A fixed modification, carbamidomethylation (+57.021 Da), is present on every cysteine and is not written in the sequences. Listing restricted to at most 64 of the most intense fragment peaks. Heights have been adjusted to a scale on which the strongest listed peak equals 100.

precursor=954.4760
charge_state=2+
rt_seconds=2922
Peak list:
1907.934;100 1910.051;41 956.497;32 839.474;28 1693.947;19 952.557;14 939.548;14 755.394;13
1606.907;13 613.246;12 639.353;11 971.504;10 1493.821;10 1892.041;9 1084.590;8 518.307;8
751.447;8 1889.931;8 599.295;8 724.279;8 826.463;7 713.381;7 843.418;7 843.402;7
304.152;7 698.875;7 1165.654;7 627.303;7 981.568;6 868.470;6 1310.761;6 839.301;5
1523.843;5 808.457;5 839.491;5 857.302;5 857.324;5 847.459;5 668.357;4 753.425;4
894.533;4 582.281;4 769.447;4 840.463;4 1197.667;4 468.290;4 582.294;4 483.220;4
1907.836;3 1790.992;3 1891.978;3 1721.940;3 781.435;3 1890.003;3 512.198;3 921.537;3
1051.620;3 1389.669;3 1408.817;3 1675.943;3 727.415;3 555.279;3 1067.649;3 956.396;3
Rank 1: [-17.0265]-QIDGDTEDVLSLGNLHAK
How sure: highly likely, 90%
Modified residues: cyclisation to pyroglutamate on the N-terminus
Chemical formula: C81H130N22O31
Matched intensity: 35%
Precursor neutral mass: 1906.937 Da
Ions assigned:
468.290 → y4
512.198 → b5
613.246 → b6
639.353 → y6
698.875 → y13^2
724.279 → b7-18
839.301 → b8-18
839.474 → y8
857.324 → b8
952.557 → y9
956.396 → b9
1051.620 → y10
1907.934 → precursor

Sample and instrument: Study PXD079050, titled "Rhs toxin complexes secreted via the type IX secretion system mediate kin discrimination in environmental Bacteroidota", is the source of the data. Source organism: Chryseobacterium nematophagum. Digest: trypsin. Acquisition instrument: timsTOF HT.